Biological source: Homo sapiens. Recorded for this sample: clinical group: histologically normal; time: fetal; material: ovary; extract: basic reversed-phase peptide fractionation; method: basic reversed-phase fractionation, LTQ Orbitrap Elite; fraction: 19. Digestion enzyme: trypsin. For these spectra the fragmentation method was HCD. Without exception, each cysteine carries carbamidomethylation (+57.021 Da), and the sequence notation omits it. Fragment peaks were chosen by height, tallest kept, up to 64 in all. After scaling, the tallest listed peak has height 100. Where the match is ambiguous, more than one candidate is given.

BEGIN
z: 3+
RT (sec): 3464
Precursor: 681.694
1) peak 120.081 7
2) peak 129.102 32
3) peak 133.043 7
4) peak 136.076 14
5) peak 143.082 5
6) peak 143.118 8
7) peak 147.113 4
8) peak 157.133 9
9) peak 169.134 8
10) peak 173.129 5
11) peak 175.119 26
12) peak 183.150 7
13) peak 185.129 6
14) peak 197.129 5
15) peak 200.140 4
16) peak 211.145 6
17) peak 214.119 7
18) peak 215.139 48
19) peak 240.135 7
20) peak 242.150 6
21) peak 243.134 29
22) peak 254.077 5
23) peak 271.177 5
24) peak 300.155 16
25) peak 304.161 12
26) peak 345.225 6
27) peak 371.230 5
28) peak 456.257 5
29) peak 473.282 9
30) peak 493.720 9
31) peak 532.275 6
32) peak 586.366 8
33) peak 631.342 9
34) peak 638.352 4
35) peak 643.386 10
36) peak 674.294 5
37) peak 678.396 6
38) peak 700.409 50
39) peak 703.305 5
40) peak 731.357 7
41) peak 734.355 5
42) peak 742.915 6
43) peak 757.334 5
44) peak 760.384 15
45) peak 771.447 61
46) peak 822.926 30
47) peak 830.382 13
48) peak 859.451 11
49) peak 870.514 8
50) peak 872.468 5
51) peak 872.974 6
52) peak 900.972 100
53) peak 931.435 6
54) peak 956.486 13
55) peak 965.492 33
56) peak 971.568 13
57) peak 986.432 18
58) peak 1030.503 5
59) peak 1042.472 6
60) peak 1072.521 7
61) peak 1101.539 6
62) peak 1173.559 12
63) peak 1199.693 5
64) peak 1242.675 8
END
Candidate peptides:
1. LEGVCERLDTVAGGLQGLR (confidence 99%)
Modifications: only the fixed ones | Elemental formula: C85H147N27O29S | Theoretical neutral mass: 2042.0579 Da | Backbone bonds with an ion: 15 of 18 | Species: Homo sapiens | Measured neutral mass: 2042.060 Da | Order taken from the database: R7-D9, G17-L18
Fragment matches: 900.972 y_17++; 771.447 y_8; 700.409 y_7; 215.139 a_2; 965.492 y_18++; 822.926 y_15++; 243.134 b_2; 175.119 y_1; 300.155 b_3; 971.568 y_10; 956.486 y_18-H2O++; 1173.559 b_10; 643.386 y_6; 473.282 y_4; 870.514 y_9; 586.366 y_5; 1072.521 b_9; 133.043 C(cam) immonium; 742.915 y_14++; 345.225 y_3; 242.150 internal LQ; 872.974 y_16++ M+1; 678.396 y_13++; 872.468 y_16++; 271.177 y_2-NH3; 456.257 y_4-NH3